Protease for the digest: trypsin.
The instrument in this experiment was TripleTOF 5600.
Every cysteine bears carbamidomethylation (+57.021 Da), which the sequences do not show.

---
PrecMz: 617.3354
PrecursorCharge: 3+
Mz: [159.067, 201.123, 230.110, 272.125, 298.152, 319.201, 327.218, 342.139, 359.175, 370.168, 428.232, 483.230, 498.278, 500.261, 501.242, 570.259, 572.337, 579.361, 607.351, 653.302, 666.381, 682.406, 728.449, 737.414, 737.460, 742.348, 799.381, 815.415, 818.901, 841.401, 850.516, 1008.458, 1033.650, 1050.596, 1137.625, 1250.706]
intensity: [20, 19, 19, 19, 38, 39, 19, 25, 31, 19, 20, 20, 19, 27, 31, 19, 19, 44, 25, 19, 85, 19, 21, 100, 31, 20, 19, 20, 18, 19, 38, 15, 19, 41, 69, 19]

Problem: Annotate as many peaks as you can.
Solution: y3 = 319.201; y5 = 579.361; y6 = 666.381; y7 = 737.414; y8 = 850.516; y10 = 1050.596; y11 = 1137.625; y12 = 1250.706; b3 = 272.125; b6 = 501.242; b6-H2O = 483.230

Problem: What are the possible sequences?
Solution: DGVSAAVISAELASFLATK
Match confidence: 0.99

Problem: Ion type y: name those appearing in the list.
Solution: y3, y5, y6, y7, y8, y10, y11 and y12.

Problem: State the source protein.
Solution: Phosphopentomutase (PGM2, Q96G03), residues 439 to 457.

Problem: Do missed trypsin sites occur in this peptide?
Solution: There are none.